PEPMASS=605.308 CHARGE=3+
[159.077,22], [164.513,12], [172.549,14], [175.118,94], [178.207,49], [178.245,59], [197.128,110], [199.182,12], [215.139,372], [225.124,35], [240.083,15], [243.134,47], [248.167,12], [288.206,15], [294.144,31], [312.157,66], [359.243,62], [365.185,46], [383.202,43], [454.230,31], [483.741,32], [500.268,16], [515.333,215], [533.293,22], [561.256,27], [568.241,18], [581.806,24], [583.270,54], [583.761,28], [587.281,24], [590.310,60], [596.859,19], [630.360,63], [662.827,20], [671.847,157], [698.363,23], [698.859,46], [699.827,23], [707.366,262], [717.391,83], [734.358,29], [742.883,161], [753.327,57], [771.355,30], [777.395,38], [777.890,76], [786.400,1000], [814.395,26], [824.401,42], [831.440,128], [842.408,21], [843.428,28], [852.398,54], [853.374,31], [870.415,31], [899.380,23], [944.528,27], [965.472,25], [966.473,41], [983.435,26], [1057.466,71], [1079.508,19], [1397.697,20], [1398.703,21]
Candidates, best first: unidentified

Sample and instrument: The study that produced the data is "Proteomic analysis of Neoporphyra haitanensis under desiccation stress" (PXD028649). The sample under study is from Pyropia haitanensis. Conditions of this sample: material: thalli; treatment: desiccation to 5% relative water content. Protease for the digest: trypsin. For these measurements the instrument was Orbitrap Fusion Lumos and fragmentation was done by HCD.